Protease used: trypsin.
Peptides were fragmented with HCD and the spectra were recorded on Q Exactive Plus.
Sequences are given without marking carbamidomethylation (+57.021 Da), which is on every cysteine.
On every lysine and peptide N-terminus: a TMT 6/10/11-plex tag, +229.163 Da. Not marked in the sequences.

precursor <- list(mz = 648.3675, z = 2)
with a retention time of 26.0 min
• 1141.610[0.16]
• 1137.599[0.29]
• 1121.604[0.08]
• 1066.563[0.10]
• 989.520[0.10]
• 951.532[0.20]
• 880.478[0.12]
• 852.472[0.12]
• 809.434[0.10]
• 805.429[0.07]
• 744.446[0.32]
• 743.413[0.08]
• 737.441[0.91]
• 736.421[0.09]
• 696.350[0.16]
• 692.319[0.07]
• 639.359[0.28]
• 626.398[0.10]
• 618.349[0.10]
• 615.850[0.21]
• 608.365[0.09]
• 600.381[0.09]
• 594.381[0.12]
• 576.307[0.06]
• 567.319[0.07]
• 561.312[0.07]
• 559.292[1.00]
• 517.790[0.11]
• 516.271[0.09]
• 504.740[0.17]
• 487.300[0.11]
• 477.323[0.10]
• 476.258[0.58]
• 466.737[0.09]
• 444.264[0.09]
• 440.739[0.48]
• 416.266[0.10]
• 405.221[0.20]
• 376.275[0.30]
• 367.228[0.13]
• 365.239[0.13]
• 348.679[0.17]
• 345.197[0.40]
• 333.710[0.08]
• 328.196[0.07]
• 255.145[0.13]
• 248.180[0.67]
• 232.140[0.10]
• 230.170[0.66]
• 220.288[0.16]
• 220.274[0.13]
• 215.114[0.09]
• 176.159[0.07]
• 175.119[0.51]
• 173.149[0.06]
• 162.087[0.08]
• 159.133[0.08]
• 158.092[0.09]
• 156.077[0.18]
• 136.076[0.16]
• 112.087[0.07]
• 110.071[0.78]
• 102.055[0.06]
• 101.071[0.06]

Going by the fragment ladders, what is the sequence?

In neutral form, the 2+ precursor at m/z 648.3675 has a mass of 1294.720 Da.

From a start of water plus a proton (19.018), the y ions read from the C-terminal end:
y1 175.119: +156.101 = R
y2 232.140: +57.021 = G
y 487.300: +255.160 = tentatively R + V, order unknown
y 600.381: +113.081 = L/I
y 737.441: +137.060 = H
y 852.472: +115.031 = D
y 951.532: +99.060 = V
Gap between the last y ion and the whole peptide (MH+): 344.20 = D with the terminal +229.16

With a proton (1.007) as the starting point, the b ladder from the N-terminus reads:
b1 345.197: +344.190 = D with the terminal +229.16
b2 444.264: +99.067 = V
b3 559.292: +115.028 = D
b4 696.350: +137.058 = H
b5 809.434: +113.084 = L/I
b6 880.478: +71.044 = A
b 1121.604: +241.126 = tentatively L/I + Q, order unknown
Mass difference, last b ion to MH+ minus H2O: 156.11 = R

The complement of y 232.140 lies 184.12 from b 880.478: tentatively A + L/I, order unknown

Reading, N- to C-terminus: DVDHLA<gap 184.12>GR (unresolved stretches are given as masses). L = Leu or Ile.

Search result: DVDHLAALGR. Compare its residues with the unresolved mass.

184.12 Da is AL, whose residues add up to 184.121.
Total: 1294.720 Da calculated, 1294.720 Da from the precursor.

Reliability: high
Labelled peaks: 110.071 [immonium H]; 112.087 [immonium R-NH3]; 158.092 [y(1)-NH3]; 175.119 [y(1)]; 215.114 [y(2)-NH3]; 230.170 [intact tag]; 232.140 [y(2)]; 328.196 [y(3)-NH3]; 345.197 [b(1)]; 405.221 [b(5)^2]; 440.739 [b(6)^2]; 444.264 [b(2)]; 476.258 [b(7)^2]; 487.300 [y(5)]; 559.292 [b(3)]; 561.312 [b(9)^2]; 600.381 [y(6)]; 639.359 [parent-H2O^2]; 696.350 [b(4)]; 737.441 [y(7)]; 809.434 [b(5)]; 852.472 [y(8)]; 880.478 [b(6)]; 951.532 [y(9)]; 1121.604 [b(9)]